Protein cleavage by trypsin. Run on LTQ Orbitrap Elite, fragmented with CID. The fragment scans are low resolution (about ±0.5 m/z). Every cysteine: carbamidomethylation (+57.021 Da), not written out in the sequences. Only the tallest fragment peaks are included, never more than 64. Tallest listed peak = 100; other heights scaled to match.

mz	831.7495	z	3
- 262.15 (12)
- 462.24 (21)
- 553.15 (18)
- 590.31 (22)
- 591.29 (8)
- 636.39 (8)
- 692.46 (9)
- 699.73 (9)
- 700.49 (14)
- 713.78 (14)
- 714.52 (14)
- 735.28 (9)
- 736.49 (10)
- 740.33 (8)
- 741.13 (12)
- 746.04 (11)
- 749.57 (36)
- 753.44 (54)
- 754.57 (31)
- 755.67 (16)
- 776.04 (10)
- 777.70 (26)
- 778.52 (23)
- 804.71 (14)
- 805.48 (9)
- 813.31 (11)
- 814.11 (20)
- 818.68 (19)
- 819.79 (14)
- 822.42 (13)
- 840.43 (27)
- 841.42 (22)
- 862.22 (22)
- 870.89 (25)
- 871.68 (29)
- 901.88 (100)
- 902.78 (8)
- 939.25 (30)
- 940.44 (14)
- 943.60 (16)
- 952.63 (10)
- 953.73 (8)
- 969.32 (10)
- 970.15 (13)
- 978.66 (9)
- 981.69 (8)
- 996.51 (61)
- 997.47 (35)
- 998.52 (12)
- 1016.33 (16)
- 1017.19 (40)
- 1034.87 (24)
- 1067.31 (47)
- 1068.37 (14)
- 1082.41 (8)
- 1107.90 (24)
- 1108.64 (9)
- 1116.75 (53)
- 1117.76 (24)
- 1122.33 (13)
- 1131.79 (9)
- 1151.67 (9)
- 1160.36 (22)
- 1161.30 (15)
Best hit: M(ox)KPVTLYDVAEYAGVSYQTVSR
Chance of being right: 90%
Lower-ranked matches: none close
Formula: C111H173N27O36S
Error: +0.4 ppm
Bond coverage: 9 of 21
Precursor neutral mass: 2492.227 Da
Residues whose order the peaks leave open: M1-Y12, G14-V15
Labelled peaks: {"y9": 996.51, "y6": 753.44, "b20^2": 1116.75, "b19^2": 1067.31, "b13^2": 749.57, "y9 iso1": 997.47, "y6 iso1": 754.57, "y7": 840.43, "b16^2": 870.89, "b21^2": 1160.36, "y5": 590.31, "y4": 462.24, "b17-H2O^2": 943.60, "b12^2": 713.78, "y7-H2O": 822.42, "y2": 262.15, "b17^2": 952.63, "b13-H2O^2": 740.33, "y5 iso1": 591.29}